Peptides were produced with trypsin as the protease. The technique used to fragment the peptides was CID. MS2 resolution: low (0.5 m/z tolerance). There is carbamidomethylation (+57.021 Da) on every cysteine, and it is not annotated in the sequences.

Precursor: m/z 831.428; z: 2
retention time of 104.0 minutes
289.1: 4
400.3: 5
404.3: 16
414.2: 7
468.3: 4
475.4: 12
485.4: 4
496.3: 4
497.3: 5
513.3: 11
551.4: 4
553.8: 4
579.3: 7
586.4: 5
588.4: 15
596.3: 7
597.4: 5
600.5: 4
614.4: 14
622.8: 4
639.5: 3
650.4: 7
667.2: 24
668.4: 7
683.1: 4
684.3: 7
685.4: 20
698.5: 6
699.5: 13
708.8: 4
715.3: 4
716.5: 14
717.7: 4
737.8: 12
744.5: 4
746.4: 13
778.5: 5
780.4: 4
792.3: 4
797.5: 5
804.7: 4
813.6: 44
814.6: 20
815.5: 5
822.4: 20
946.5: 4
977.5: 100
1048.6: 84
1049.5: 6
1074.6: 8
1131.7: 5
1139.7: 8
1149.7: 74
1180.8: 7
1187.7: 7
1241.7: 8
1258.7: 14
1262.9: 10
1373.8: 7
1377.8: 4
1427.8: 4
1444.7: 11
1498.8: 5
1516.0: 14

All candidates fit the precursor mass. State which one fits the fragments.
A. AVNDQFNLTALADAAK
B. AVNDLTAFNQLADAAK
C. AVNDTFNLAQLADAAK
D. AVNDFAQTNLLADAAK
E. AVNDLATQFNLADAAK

Selected: B, AVNDLTAFNQLADAAK. Matched b and y ion counts: 14 for A, 22 for B, 16 for C, 15 for D and 19 for E.

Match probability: 99%
Annotated peaks: 977.5 -> y9, 1048.6 -> y10, 1149.7 -> y11, 822.4 -> precursor-H2O²⁺, 685.4 -> b7, 404.3 -> y4, 588.4 -> y6, 1516.0 -> b15, 716.5 -> y7, 614.4 -> b6, 1258.7 -> b12, 699.5 -> y7-NH3, 746.4 -> y14²⁺, 475.4 -> y5, 513.3 -> b5, 1444.7 -> b14, 1262.9 -> y12, 1074.6 -> b10, 1241.7 -> b12-NH3, 596.3 -> b6-H2O, 1187.7 -> b11, 1373.8 -> b13, 698.5 -> y7-H2O, 1049.5 -> y10 M+1, 400.3 -> b4, 1498.8 -> b15-NH3, 586.4 -> a6, 1131.7 -> y11-H2O, 496.3 -> b5-NH3, 946.5 -> b9, 717.7 -> y7 M+1, 1377.8 -> y13, 485.4 -> a5, 1427.8 -> b14-NH3